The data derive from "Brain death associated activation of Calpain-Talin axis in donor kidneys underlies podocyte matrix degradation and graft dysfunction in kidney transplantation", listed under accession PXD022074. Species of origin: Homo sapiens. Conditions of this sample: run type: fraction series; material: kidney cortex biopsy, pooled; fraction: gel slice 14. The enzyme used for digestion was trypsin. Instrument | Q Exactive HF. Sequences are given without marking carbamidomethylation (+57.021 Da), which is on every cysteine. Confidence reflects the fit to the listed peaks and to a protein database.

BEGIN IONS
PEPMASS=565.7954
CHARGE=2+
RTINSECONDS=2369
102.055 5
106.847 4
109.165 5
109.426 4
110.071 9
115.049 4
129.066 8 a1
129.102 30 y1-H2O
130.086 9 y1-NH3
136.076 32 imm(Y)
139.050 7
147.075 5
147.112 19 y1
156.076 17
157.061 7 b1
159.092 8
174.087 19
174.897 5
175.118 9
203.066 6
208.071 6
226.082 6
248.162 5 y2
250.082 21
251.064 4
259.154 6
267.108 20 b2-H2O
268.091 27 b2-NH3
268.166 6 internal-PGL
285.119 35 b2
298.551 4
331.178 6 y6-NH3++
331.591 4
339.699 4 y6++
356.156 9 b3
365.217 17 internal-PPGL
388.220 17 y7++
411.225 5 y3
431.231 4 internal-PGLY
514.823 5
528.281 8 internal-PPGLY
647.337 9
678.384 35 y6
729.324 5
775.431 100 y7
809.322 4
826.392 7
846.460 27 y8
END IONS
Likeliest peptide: (+42.01)-NQAPPGLYTK
Estimated confidence: 0.85
Not ruled out: other, 0.15
Mods: acetylation on the N-terminus | Chemical formula: C51H79N13O16 | Backbone bonds with an ion: 7 of 9 | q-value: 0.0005 | Organism: Homo sapiens | Order not fixed by the main ion series: P5-L7